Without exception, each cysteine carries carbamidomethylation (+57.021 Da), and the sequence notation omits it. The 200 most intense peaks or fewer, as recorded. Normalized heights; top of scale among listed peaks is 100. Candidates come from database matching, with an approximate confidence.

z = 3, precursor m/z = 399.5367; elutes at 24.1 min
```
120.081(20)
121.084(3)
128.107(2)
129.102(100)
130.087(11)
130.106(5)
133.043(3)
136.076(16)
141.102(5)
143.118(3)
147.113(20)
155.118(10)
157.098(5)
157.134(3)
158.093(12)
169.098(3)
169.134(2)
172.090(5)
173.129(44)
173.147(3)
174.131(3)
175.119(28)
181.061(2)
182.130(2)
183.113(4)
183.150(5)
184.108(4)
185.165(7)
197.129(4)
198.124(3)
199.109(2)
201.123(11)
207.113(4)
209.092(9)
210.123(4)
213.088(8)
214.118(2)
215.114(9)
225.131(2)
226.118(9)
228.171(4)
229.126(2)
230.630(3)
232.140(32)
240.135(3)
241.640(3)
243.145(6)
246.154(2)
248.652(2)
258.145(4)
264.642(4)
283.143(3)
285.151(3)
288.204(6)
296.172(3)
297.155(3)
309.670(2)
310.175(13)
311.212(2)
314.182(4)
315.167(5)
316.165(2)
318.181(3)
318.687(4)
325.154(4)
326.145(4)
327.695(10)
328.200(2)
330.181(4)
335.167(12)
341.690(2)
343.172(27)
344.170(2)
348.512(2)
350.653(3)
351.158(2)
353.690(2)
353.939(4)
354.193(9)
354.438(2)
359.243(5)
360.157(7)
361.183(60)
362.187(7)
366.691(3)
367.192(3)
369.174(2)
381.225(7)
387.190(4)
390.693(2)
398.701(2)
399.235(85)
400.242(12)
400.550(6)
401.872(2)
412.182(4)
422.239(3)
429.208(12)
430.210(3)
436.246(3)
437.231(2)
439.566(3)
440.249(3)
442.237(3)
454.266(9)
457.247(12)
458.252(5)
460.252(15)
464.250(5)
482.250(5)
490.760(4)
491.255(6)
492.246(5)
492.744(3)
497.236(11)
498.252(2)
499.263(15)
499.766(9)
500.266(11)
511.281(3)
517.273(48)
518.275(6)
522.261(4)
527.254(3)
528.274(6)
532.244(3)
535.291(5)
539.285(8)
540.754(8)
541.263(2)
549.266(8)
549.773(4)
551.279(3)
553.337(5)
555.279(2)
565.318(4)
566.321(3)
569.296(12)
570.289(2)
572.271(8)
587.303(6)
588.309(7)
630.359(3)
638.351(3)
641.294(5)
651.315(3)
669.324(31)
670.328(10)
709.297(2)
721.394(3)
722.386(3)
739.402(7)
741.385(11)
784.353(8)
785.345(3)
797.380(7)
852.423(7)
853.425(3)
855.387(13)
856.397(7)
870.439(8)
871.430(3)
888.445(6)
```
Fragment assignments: Imm-F (120.081); Imm-F iso1 (121.084); y1-H2O (129.102); y1-NH3 (130.087); y1-H2O iso1 (130.106); Imm-Y (136.076); y1 (147.113); b4-H2O^2 (198.124); b2 (214.118); y3^2 (229.126); b5^2 (264.642); y2 (310.175); int NKA (314.182); int KAD (315.167); y5^2 (335.167); int PDF (360.157); int NKAD (429.208); int NKAD iso1 (430.210); y3 (457.247); y3 iso1 (458.252); y8^2 (492.246); y8^2 iso1 (492.744); b5 (528.274); y9-NH3^2 (540.754); y9^2 (549.266); y9^2 iso1 (549.773); y4 (572.271); y5-H2O (651.315); y5 (669.324); y5 iso1 (670.328); y6 (784.353); y7 (855.387); y7 iso1 (856.397)
Leading candidate: VNKADPDFYK - near certain
Monoisotopic mass: 1195.5873 Da
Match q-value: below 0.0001
Source protein: ferroxidase (f5, A0A8C4P120)
Order not shown by the fragments: none

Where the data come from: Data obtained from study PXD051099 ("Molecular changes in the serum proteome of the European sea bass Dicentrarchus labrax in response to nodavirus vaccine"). Derived from Dicentrarchus labrax. Recorded for this sample: material: blood serum. Protease for the digest: trypsin. MS instrument: Orbitrap Exploris 480.